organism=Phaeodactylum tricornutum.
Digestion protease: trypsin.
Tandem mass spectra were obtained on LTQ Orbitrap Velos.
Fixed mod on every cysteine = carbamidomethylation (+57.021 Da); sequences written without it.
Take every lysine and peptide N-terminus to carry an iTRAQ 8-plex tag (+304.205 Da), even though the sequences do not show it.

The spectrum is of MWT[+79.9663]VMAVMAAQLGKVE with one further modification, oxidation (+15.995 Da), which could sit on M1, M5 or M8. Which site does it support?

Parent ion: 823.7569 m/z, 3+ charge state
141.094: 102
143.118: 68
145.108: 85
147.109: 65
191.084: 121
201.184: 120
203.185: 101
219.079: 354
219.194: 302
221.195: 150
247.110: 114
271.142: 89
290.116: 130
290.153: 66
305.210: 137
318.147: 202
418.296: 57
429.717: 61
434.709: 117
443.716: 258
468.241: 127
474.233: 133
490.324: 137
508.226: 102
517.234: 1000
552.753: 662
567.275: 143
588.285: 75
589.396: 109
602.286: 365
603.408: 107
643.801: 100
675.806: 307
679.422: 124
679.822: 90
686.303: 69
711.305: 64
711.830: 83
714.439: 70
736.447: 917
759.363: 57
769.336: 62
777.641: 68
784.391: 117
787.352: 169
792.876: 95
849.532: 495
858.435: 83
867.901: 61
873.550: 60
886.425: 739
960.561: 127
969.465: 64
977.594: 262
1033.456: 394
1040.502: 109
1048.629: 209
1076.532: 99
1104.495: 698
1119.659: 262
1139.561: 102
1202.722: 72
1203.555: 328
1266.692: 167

When tested against b5 at 1033.456, b6 at 1104.495 and b7 at 1203.555, the placement at M8 holds and the placement at M5 does not. M8 accounts for b5 at 1033.456, b6 at 1104.495 and b7 at 1203.555, which M1 cannot do. The modification is placed on M8, which gives MWT[+79.9663]VMAVM[+15.9949]AAQLGKVE.

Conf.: 99%
Interpreted peaks:
internal M[+15.9949]AA: 290.116
whole tag: 305.210
internal AVM[+15.9949]: 318.147
internal GKV: 589.396
internal LGK: 603.408
y3: 679.422
y4: 736.447
y5: 849.532
y6-NH3: 960.561
y6: 977.594
b5: 1033.456
y7: 1048.629
b6: 1104.495
y8: 1119.659
b7: 1203.555
y9: 1266.692